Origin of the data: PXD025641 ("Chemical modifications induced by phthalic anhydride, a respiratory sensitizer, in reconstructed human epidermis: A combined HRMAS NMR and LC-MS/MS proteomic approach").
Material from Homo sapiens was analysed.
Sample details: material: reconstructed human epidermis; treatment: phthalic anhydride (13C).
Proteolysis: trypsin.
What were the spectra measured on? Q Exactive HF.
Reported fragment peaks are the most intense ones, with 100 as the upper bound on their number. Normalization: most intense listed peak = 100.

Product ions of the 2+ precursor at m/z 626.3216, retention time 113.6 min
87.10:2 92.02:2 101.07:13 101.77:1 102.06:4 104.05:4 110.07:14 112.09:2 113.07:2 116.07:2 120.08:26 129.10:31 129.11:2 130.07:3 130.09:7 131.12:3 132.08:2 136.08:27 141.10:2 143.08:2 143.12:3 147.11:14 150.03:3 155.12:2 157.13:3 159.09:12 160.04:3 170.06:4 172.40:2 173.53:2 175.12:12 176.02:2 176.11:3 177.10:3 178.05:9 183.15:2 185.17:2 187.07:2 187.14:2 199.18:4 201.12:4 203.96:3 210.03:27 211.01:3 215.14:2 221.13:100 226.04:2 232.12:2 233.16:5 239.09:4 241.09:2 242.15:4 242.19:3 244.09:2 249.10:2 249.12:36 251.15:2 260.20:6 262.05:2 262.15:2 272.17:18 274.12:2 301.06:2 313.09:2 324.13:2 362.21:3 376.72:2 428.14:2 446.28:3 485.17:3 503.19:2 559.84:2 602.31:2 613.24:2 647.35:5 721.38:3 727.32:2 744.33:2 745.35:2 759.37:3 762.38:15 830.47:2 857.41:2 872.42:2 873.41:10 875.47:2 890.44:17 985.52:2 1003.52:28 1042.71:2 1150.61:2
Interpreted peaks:
147.11,y1
260.20,y2
446.28,y3
647.35,y5
762.38,y6
890.44,y7
1003.52,y8
249.12,b2
362.21,b3
129.10,y1-18
130.09,y1-17
242.19,y2-18
745.35,y6-17
872.42,y7-18
873.41,y7-17
221.13,a2
242.15,internal LQ
244.09,internal QD
274.12,internal SW
503.19,internal DNSW
101.07,imm Q
120.08,imm F
159.09,imm W
Peptide: TFLQDNSWIK
Estimated probability: 0.99
Mods: none
Chemical formula: C58H86N14O17
Theoretical neutral mass: 1250.6295 Da
Mass error: -0.7 ppm
Bonds covered: 7 of 9
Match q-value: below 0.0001
From protein: Sciellin (SCEL, O95171)
Location: 38-47
Taxon: Homo sapiens
Measured neutral mass: 1250.629 Da